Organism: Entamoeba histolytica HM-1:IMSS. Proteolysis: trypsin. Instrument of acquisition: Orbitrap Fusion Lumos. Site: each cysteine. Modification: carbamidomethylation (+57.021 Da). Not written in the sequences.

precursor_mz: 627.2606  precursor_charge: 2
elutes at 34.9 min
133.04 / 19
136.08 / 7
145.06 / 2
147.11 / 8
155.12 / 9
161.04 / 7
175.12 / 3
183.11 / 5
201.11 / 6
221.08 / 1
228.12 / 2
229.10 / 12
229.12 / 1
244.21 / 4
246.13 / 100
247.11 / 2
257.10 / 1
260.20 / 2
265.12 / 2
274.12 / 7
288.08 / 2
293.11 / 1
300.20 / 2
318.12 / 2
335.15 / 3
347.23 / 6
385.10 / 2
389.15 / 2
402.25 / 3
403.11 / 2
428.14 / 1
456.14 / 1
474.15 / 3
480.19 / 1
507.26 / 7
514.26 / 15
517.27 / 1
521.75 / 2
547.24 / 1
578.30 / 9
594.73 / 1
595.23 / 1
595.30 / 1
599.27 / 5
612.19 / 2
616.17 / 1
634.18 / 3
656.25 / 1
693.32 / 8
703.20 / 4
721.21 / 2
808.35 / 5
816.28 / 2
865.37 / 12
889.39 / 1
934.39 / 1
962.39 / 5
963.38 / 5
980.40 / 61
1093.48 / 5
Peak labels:
y1+ 147.11
y2+ 260.20
y3+ 347.23
y4+ 507.26
y5+ 578.30
y6+ 693.32
y7+ 808.35
y8+ 865.37
y9+ 980.40
y10+ 1093.48
y10++ 547.24
b2+ 274.12
b3+ 389.15
y9-H2O+ 962.39
y9-NH3+ 963.38
a1+ 133.04
a2+ 246.13
LN(+0.98) internal 229.12
N(+0.98)GD internal 288.08
N(+0.98)GDD internal 403.11
ID: CLN(+0.98)GDDACSIK (very strong)
Molecular formula: C48H80N14O21S2; Theoretical neutral mass: 1252.5064 Da; Error: +0.2 ppm; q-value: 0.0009; Source protein: Antigenic protein P1 (EHI_015380, P20302); Taxon: Entamoeba histolytica; Precursor neutral mass: 1252.507 Da; Residues the ladder does not order: none